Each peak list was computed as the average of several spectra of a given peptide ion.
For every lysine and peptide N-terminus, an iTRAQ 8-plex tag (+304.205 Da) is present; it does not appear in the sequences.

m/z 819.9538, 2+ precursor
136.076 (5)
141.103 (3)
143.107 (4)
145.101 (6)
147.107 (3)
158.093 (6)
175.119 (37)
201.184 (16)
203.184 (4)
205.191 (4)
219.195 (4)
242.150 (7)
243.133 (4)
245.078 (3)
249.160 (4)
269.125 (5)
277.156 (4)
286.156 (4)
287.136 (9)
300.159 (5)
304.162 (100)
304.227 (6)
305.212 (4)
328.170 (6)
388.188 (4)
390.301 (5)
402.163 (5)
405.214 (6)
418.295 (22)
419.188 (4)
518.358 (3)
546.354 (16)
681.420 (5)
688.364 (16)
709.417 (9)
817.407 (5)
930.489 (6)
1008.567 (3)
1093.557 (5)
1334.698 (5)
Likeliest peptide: LQYLEGVIDER
Assignment confidence: 99%
Other possibilities: none in contention
PTMs: only the fixed ones; Elemental formula: C66[13C]7H119N18[15N]O23; Intensity explained: 79%; Species: Arabidopsis thaliana; Residues whose order the peaks leave open: V7-I8
Annotation: 136.076: immonium Y; 158.093: y(1)-NH3; 175.119: y(1); 243.133: internal-LE; 245.078: internal-DE; 249.160: internal-YL-CO; 277.156: internal-YL; 286.156: y(2)-H2O; 287.136: y(2)-NH3; 300.159: internal-LEG; 304.162: y(2); 305.212: cleaved tag; 390.301: a(1); 402.163: y(3)-NH3; 405.214: internal-QYL; 418.295: b(1); 419.188: y(3); 518.358: a(2); 546.354: b(2); 681.420: a(3); 688.364: y(6); 709.417: b(3); 817.407: y(7); 930.489: y(8); 1008.567: b(6); 1093.557: y(9)

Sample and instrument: Sample source (organism): Arabidopsis thaliana. Fragmentation mode: HCD.